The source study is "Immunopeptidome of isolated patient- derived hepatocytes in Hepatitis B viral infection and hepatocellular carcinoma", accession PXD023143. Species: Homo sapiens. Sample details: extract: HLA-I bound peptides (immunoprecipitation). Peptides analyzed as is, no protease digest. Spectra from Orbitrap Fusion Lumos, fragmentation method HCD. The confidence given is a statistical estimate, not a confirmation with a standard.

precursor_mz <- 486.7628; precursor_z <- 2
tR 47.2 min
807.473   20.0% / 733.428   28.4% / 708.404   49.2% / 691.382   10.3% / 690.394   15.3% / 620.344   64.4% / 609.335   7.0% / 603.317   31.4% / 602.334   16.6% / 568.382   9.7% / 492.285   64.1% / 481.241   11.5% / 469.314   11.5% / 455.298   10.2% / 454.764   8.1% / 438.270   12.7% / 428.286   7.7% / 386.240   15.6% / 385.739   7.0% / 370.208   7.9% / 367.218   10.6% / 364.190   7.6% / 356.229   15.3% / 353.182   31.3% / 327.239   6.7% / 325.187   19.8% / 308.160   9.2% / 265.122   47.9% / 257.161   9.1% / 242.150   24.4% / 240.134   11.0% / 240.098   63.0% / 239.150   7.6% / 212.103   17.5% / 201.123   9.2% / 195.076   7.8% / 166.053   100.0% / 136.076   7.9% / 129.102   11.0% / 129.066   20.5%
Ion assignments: 166.053 -> y1 +M[+15.9949]; 265.122 -> y2 +V; 364.190 -> y3 +V; 492.285 -> y4 +K; 620.344 -> y5 +Q; 733.428 -> y6 +I; 367.218 -> y6^2; 240.098 -> b2 +[-17.0265]-QQ; 353.182 -> b3 +I; 481.241 -> b4 +Q; 609.335 -> b5 +K; 708.404 -> b6 +V; 807.473 -> b7 +V; 201.123 -> y2-64; 428.286 -> y4-64; 603.317 -> y5-17; 690.394 -> b6-18; 691.382 -> b6-17; 212.103 -> a2; 325.187 -> a3; 454.764 -> p-64^2; 242.150 -> QI internal; 257.161 -> QK internal; 327.239 -> KVV internal; 356.229 -> QKV internal; 370.208 -> QIQ internal; 455.298 -> QKVV internal; 469.314 -> IQKV internal
Top candidate: [-17.0265]-QQIQKVVM[+15.9949]
Confidence: near certain, 99%
PTMs: cyclisation to pyroglutamate on the N-terminus and oxidation on M8; Error: +0.0 ppm; Intensity explained: 84%; Cleavages seen: 6 of 7; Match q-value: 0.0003; Source protein: Eukaryotic initiation factor 4A-I (EIF4A1, P60842); Residues: 114-121; Taxon: Homo sapiens; Precursor neutral mass: 971.511 Da